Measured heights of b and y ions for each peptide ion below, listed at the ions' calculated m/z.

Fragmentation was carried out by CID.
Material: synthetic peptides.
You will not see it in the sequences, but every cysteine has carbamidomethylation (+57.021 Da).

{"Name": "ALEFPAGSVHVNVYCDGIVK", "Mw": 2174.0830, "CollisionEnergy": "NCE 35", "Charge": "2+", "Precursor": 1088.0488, "peaks": [[857.93, 999, "y16^2"], [931.47, 649, "y17^2"], [1303.65, 500, "y11"], [1067.52, 350, "y9"], [1714.86, 300, "y16"], [854.41, 250, "y7"], [1108.58, 200, "b11"], [1166.59, 200, "y10"], [1759.81, 190, "b16"], [1321.69, 160, "b13"], [1009.51, 150, "b10"], [416.29, 140, "y4"], [1546.77, 140, "y14"], [1402.71, 130, "y12"], [995.99, 90, "y18^2"], [1484.75, 90, "b14"], [1489.75, 90, "y13"], [1617.81, 80, "y15"], [908.92, 70, "b17^2"], [691.34, 60, "y6"], [773.38, 60, "b8"], [953.48, 60, "y8"], [965.46, 60, "b18^2"], [1015.00, 60, "b19^2"], [1929.92, 60, "b18"], [872.45, 50, "b9"], [1222.62, 50, "b12"], [809.41, 40, "y15^2"], [531.31, 30, "y5"], [461.24, 20, "b4"], [629.33, 20, "b6"], [652.33, 20, "y11^2"], [686.35, 20, "b7"], [1052.53, 20, "y19^2"], [1644.78, 20, "b15"], [558.29, 10, "b5"], [745.38, 10, "y13^2"], [1816.83, 10, "b17"], [1861.93, 10, "y17"]]}

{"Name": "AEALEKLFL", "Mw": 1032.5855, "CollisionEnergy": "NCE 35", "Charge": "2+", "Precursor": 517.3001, "peaks": [[833.51, 999, "y7"], [902.50, 839, "b8"], [649.39, 669, "y5"], [755.43, 649, "b7"], [451.75, 480, "b8^2"], [201.09, 460, "b2"], [279.17, 450, "y2"], [762.48, 410, "y6"], [272.12, 370, "b3"], [385.21, 230, "b4"], [417.26, 110, "y7^2"], [642.35, 90, "b6"], [260.68, 60, "y4^2"], [392.25, 50, "y3"], [481.78, 50, "y8^2"], [378.22, 20, "b7^2"]]}

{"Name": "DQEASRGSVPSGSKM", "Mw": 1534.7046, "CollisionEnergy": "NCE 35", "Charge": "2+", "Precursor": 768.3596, "peaks": [[930.43, 999, "b9"], [606.29, 579, "y6"], [710.85, 370, "y14^2"], [1258.57, 150, "b13"], [582.30, 100, "y12^2"], [831.36, 70, "b8"], [1114.51, 70, "b11"], [1171.53, 60, "b12"], [687.31, 50, "b6"], [646.82, 40, "y13^2"], [693.83, 40, "b14^2"], [705.36, 40, "y7"], [849.41, 40, "y9"], [1163.58, 40, "y12"], [278.15, 30, "y2"], [422.21, 30, "y4"], [744.33, 30, "b7"], [1092.55, 30, "y11"], [365.19, 20, "y3"], [373.14, 20, "b3"], [509.24, 20, "y5"], [1027.48, 20, "b10"], [1292.63, 20, "y13"], [629.79, 10, "b13^2"], [1005.51, 10, "y10"]]}

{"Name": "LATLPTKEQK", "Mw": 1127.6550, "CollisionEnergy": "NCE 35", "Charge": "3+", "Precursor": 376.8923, "peaks": [[472.77, 999, "y8^2"], [508.29, 470, "y9^2"], [185.13, 150, "b2"], [365.71, 150, "y6^2"], [422.25, 70, "y7^2"], [730.41, 60, "y6"], [363.23, 40, "b7^2"], [491.78, 30, "b9^2"], [202.61, 20, "y3^2"], [286.18, 20, "b3"], [532.31, 20, "y4"], [147.11, 10, "y1"], [404.21, 10, "y3"], [427.75, 10, "b8^2"]]}

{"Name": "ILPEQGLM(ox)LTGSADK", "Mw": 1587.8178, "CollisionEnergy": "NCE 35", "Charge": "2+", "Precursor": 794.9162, "peaks": [[681.83, 999, "y13^2"], [1362.66, 40, "y13"], [1008.50, 30, "y10"], [477.23, 20, "y5"], [738.37, 20, "y14^2"], [1112.60, 20, "b10"], [578.28, 10, "y6"], [691.36, 10, "y7"], [838.40, 10, "y8"], [1136.56, 10, "y11"]]}

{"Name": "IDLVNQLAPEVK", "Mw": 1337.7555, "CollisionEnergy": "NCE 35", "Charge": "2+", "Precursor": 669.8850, "peaks": [[472.28, 999, "y4"], [867.49, 589, "b8"], [543.31, 220, "y5"], [898.50, 220, "y8"], [1192.66, 100, "b11"], [656.40, 90, "y6"], [796.46, 90, "b7"], [555.31, 80, "b5"], [246.18, 60, "y2"], [784.46, 60, "y7"], [997.57, 60, "y9"], [342.20, 50, "b3"], [441.27, 40, "b4"], [683.37, 40, "b6"], [613.34, 30, "y11^2"], [1093.59, 30, "b10"], [1110.65, 30, "y10"], [229.12, 20, "b2"], [328.70, 20, "y6^2"], [964.55, 20, "b9"], [375.22, 10, "y3"]]}

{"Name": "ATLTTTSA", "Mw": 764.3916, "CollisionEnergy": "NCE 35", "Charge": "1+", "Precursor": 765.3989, "peaks": [[589.32, 999, "b6"], [676.35, 864, "b7"], [480.23, 405, "y5"], [488.27, 297, "b5"], [593.31, 270, "y6"], [387.22, 189, "b4"], [379.18, 162, "y4"], [278.13, 54, "y3"], [286.18, 54, "b3"], [694.36, 54, "y7"]]}